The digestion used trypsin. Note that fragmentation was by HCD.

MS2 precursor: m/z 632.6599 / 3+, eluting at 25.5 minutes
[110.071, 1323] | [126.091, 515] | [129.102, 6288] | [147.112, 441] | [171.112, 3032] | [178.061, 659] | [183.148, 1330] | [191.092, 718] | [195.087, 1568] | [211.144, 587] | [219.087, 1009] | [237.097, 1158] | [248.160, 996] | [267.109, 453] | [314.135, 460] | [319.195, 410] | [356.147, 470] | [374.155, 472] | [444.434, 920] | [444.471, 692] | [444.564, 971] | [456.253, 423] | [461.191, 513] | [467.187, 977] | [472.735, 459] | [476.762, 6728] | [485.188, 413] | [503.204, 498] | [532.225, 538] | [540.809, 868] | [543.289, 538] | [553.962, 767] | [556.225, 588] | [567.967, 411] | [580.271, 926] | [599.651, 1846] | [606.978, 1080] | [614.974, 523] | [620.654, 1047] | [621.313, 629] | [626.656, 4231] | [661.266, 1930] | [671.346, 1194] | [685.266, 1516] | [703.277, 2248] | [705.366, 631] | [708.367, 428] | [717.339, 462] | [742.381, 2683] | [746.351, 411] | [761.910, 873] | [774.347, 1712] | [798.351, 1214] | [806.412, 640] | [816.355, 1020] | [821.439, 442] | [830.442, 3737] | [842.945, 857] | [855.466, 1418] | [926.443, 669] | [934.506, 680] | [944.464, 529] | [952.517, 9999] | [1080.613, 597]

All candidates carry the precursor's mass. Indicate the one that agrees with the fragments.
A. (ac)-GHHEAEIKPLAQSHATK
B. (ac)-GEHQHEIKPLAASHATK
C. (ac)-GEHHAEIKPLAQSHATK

(ac)-GHHEAEIKPLAQSHATK, option A.

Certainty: very high
Fragment assignments: 147.11 [y1 +K] | 248.16 [y2 +T] | 319.20 [y3 +A] | 456.25 [y4 +H] | 543.29 [y5 +S] | 671.35 [y6 +Q] | 742.38 [y7 +A] | 855.47 [y8 +L] | 952.52 [y9 +P] | 476.76 [y9^2] | 1080.61 [y10 +K] | 540.81 [y10^2] | 761.91 [y14^2] | 830.44 [y15^2 +H] | 553.96 [y15^3] | 599.65 [y16^3 +H] | 237.10 [b2 +(ac)-GH] | 374.16 [b3 +H] | 703.28 [b6 +EAE] | 816.36 [b7 +I] | 944.46 [b8 +K] | 472.74 [b8^2] | 129.10 [y1-H2O] | 934.51 [y9-H2O] | 821.44 [y15-H2O^2] | 219.09 [b2-H2O] | 356.15 [b3-H2O] | 485.19 [b4-H2O] | 556.23 [b5-H2O] | 685.27 [b6-H2O] | 798.35 [b7-H2O] | 926.44 [b8-H2O] | 626.66 [precursor-H2O^3] | 183.15 [PL-CO internal] | 211.14 [PL internal] | 267.11 [HE internal] | 467.19 [HEAE internal] | 110.07 [imm H]